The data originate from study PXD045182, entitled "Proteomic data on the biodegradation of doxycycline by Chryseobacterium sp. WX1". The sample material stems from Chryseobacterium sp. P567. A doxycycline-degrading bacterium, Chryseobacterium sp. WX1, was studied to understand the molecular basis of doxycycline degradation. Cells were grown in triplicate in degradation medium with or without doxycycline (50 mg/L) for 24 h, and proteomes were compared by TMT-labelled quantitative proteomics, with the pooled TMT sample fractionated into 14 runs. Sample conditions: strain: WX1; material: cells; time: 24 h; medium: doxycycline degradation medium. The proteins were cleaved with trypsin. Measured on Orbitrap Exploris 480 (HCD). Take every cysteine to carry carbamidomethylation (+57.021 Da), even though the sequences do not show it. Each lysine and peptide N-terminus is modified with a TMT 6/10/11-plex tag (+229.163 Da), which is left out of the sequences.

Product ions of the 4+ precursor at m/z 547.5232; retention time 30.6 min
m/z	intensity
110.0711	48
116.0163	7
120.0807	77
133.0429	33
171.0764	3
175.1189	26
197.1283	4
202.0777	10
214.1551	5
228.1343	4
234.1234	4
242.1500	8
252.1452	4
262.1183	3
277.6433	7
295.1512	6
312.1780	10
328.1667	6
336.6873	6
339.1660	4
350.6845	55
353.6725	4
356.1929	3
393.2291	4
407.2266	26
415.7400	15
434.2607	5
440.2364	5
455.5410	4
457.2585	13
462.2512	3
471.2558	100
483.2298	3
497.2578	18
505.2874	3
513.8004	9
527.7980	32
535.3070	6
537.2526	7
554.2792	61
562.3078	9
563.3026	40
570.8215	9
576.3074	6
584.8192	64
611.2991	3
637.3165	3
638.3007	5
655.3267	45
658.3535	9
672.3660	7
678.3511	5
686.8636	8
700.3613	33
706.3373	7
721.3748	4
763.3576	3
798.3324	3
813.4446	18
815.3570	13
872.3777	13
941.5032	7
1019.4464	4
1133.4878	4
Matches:
1. GFEHLQINFGCTGGQHR, probability 99%
Error: -0.3 ppm; Share of listed intensity explained: 87%; Backbone bonds with an ion: 15 of 16; Protein match: ATP-binding protein (EU348_17585, A0A411DRD4); Protein positions: 85-101
Identified fragments: 175.12 -> y1 | 312.18 -> y2 | 440.24 -> y3 | 497.26 -> y4 | 554.28 -> y5 | 277.64 -> y5++ | 655.33 -> y6 | 328.17 -> y6++ | 815.36 -> y7 | 872.38 -> y8 | 1019.45 -> y9 | 1133.49 -> y10 | 434.26 -> b2 | 563.30 -> b3 | 700.36 -> b4 | 350.68 -> b4++ | 813.44 -> b5 | 407.23 -> b5++ | 941.50 -> b6 | 471.26 -> b6++ | 527.80 -> b7++ | 584.82 -> b8++ | 658.35 -> b9++ | 686.86 -> b10++ | 295.15 -> y2-NH3 | 537.25 -> y5-NH3 | 637.32 -> y6-H2O | 638.30 -> y6-NH3 | 798.33 -> y7-NH3 | 462.25 -> b6-H2O++ | 576.31 -> b8-NH3++ | 678.35 -> b10-NH3++ | 535.31 -> a3 | 672.37 -> a4 | 214.16 -> int(LQ-CO) | 228.13 -> int(IN) | 234.12 -> int(NF-CO) | 242.15 -> int(LQ) | 262.12 -> int(NF) | 356.19 -> int(QIN) | 110.07 -> H immonium | 120.08 -> F immonium | 133.04 -> C(cam) immonium